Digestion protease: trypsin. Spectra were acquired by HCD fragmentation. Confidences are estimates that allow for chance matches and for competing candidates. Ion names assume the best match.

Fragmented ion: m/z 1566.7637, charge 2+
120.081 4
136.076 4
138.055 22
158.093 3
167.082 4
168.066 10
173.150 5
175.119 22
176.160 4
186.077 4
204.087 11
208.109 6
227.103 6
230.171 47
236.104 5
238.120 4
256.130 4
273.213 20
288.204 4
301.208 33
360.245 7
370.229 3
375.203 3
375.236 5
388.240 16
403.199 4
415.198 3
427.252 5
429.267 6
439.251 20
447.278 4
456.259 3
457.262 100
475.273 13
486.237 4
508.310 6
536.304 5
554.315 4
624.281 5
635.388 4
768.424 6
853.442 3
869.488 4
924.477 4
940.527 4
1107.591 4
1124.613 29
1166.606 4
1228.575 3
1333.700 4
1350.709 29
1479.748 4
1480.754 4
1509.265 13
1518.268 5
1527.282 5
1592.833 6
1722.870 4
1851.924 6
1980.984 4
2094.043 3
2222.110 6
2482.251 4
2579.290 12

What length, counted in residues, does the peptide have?
Residue count: 26.

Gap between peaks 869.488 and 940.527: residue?
Gap: 71.039 | Match: alanine (A) | Residue mass: 71.037

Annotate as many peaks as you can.
y_1 +R = 175.119; y_2 +L = 288.204; y_3 +S = 375.236; y_5 +FL = 635.388; y_7 +FS = 869.488; y_8 +A = 940.527; y_10 +PS = 1124.613; y_12 +PE = 1350.709; y_13 +E = 1479.748; y_14 +L = 1592.833; b_1 +[TMT6plex]-A = 301.208; b_2 +S = 388.240; b_3 +S = 475.273; y_1-NH3 = 158.093; y_10-NH3 = 1107.591; b_2-H2O = 370.229; b_3-H2O = 457.262; b_4-H2O = 554.315; a_1 = 273.213; a_2 = 360.245; a_3 = 447.278; EP internal = 227.103; PSA-H2O internal = 238.120; PSA internal = 256.130; PSAF internal = 403.199; imm. F = 120.081; imm. Y = 136.076; intact tag = 230.171; y_13 isotope = 1480.754

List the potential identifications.
[TMT6plex]-ASSPPY[Phospho]GALEEELEPEPSAFSFLSLR
Certainty: 90%
Alternative assignments: [TMT6plex]-ASS[Phospho]PPYGALEEELEPEPSAFSFLSLR, probability 10%

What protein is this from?
Spermatogenesis-associated protein 2-like protein (Spata2l, Q8BNN1), residues 287 to 312.